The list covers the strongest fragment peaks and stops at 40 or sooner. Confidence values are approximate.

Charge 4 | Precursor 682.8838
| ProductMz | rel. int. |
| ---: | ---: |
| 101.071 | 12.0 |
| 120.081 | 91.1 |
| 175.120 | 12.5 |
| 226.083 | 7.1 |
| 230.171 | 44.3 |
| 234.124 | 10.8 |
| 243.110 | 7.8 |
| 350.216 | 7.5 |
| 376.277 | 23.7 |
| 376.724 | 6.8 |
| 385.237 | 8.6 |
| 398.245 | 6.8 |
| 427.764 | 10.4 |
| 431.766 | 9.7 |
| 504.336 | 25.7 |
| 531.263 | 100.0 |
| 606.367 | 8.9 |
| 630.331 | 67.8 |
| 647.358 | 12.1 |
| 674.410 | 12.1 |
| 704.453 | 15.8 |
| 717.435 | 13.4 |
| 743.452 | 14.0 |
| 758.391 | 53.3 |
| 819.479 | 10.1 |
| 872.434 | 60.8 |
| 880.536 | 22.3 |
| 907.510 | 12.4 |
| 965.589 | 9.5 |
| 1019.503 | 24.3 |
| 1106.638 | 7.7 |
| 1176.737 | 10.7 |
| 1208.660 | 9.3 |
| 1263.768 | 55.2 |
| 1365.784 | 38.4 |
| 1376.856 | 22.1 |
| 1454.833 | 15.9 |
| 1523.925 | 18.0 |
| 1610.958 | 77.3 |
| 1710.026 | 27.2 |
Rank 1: (tmt)-DADVQNFVSFISK(tmt)DSIQK(tmt)
Posterior probability: 99%
Formula: C114[13C]12H201N26[15N]3O37; Share of listed intensity explained: 76%; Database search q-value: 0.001; Protein: Enoyl-CoA delta isomerase 1, mitochondrial (ECI1, P42126); Residues whose order the peaks leave open: D1-D3, S15-I16
Peak labels: 101.071 imm. Q | 120.081 imm. F | 230.171 tag ion | 243.110 QN internal | 376.277 y1 | 504.336 y2 | 531.263 b3 | 630.331 b4 | 647.358 SK(tmt)DS internal | 704.453 y4 | 758.391 b5 | 819.479 y5 | 872.434 b6 | 1019.503 b7 | 1176.737 y6 | 1263.768 y7 | 1376.856 y8 | 1523.925 y9 | 1610.958 y10 | 1710.026 y11

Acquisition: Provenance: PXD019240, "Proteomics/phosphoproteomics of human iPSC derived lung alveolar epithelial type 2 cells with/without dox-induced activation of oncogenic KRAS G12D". In terms of species, the sample is from Homo sapiens. Protease: trypsin. The measurements were made on Q Exactive HF-X. Note that fragments of known charge are reported as if singly charged.